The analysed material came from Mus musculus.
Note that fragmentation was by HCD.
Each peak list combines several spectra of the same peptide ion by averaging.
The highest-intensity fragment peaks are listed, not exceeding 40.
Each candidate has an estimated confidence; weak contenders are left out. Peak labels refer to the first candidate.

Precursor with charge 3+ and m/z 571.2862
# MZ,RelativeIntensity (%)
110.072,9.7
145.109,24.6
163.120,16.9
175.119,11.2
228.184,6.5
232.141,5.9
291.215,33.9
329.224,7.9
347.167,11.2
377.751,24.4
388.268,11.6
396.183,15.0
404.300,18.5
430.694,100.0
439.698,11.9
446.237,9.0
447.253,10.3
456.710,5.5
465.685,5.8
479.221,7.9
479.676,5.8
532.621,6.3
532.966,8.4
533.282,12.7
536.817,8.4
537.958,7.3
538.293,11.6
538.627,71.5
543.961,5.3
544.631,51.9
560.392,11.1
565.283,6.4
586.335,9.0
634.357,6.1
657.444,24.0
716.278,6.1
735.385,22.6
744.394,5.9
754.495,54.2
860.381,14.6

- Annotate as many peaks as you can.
  145.109 -> cleaved tag, 232.141 -> b1, 291.215 -> y1, 329.224 -> y5²⁺, 347.167 -> b2, 377.751 -> y6²⁺, 396.183 -> b5²⁺, 404.300 -> y2, 430.694 -> b6-H3PO4²⁺, 538.627 -> precursor-H3PO4³⁺, 560.392 -> y4, 565.283 -> precursor-H2O³⁺, 634.357 -> y10-H3PO4²⁺, 657.444 -> y5, 754.495 -> y6, 860.381 -> b6-H3PO4

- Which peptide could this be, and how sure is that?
  (itraq4)-SDC(cam)QRS(ph)PPGVLK(itraq4) (confidence 0.99)

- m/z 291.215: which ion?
  mz=291.215; ion=y1; description=the last residue (K), charge 1+

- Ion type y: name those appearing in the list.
  y1, y2, y4, y5 and y6.

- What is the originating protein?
  TRAF-type zinc finger domain-containing protein 1 (Trafd1, Q3UDK1), residues 473 to 484.

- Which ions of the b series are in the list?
  b1, b2 and b5.